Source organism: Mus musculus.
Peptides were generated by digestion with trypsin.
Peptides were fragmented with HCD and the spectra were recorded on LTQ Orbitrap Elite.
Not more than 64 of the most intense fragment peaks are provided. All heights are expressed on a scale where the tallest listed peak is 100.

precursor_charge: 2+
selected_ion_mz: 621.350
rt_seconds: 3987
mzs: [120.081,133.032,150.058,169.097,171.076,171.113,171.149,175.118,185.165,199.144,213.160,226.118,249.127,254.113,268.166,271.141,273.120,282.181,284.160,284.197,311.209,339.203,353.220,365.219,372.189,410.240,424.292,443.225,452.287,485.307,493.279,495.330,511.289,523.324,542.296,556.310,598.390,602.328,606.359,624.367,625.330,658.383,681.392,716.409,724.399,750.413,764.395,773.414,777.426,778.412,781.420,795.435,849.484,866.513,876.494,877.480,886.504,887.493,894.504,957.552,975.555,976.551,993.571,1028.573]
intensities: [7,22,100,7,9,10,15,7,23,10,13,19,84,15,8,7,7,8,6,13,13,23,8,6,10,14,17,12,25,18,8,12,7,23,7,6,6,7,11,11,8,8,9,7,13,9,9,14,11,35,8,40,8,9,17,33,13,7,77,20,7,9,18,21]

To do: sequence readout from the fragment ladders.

With m/z 621.350 and charge 2+, the precursor has a neutral mass of 1240.685 Da.

In the b series, reading runs from the N-terminus and begins at a proton (1.007):
b2 171.113: +170.106 = a gap that could be A + V, or G + L/I
b3 268.166: +97.053 = P
b4 339.203: +71.037 = A
b5 452.287: +113.084 = L/I
b6 523.324: +71.037 = A
b7 624.367: +101.043 = T
b8 681.392: +57.025 = G
b9 795.435: +114.043 = N
b10 894.504: +99.069 = V
b11 993.571: +99.067 = V
Subtract the last b ion from the whole peptide (MH+, less water): 230.11 = a gap that could be M + V

Sequence with mass gaps: [gap 170.106]PALATGNVV[gap 230.11]. Each L may be isoleucine.

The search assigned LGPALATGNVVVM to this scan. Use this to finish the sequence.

170.106 = LG (calculated 170.106)
230.11 = VM (calculated 230.109)
Its calculated mass is 1240.685 Da, and the precursor gives 1240.685.

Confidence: 99%
Ions assigned: y1 (150.06) | int(PA) (169.10) | b2 (171.11) | int(VV-CO) (171.15) | int(VV) (199.14) | int(GPA) (226.12) | y2 (249.13) | b3 (268.17) | int(GNV) (271.14) | int(TGN) (273.12) | int(PAL) (282.18) | a4 (311.21) | b4 (339.20) | int(PALA) (353.22) | int(TGNV) (372.19) | a5 (424.29) | b5 (452.29) | a6 (495.33) | int(PALATG) (511.29) | b6 (523.32) | b7-H2O (606.36) | b7 (624.37) | b8 (681.39) | b9-H2O (777.43) | b9-NH3 (778.41) | b9 (795.44) | a10 (866.51) | b10-H2O (876.49) | b10-NH3 (877.48) | b10 (894.50) | b11-H2O (975.56) | b11-NH3 (976.55) | b11 (993.57)